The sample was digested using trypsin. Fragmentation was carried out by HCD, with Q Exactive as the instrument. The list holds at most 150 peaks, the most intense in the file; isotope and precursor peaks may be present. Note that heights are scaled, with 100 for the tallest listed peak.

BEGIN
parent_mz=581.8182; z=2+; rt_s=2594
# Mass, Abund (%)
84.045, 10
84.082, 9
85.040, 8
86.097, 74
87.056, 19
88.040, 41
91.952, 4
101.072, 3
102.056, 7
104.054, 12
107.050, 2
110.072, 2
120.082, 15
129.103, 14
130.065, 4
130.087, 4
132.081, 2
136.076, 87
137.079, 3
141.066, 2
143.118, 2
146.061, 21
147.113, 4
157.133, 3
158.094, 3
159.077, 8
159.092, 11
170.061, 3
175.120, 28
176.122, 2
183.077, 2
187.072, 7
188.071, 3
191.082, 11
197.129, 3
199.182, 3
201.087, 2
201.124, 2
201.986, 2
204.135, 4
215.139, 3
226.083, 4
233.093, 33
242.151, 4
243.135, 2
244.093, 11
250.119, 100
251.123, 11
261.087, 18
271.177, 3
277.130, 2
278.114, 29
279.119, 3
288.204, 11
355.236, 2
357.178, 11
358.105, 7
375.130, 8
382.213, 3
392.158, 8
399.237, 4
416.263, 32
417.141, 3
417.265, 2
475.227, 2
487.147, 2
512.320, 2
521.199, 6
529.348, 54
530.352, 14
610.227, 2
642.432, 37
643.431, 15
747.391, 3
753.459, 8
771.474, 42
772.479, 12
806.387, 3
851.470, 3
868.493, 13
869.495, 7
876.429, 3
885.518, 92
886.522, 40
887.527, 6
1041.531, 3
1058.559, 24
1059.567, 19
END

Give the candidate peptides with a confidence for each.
{"NYNELIQLR": "99%"}

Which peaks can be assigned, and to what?
mz,ion
175.12,y1
288.20,y2
416.26,y3
529.35,y4
642.43,y5
771.47,y6
885.52,y7
278.11,b2
392.16,b3
521.20,b4
158.09,y1-17
271.18,y2-17
399.24,y3-17
512.32,y4-17
753.46,y6-18
868.49,y7-17
261.09,b2-17
375.13,b3-17
87.06,a1
250.12,a2
215.14,internal-EL-28
226.08,internal-NE-18
242.15,internal-IQ
243.14,internal-EL
244.09,internal-NE
355.24,internal-LIQ
357.18,internal-NEL
84.05,imm. E-18
86.10,imm. L/I
101.07,imm. Q
102.06,imm. E
136.08,imm. Y
137.08,imm. Y isotope
176.12,y1 isotope
251.12,a2 isotope
279.12,b2 isotope
417.27,y3 isotope
530.35,y4 isotope
643.43,y5 isotope
772.48,y6 isotope
869.50,y7-17 isotope
886.52,y7 isotope
887.53,y7 2nd isotope

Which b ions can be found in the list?
b2, b3 and b4.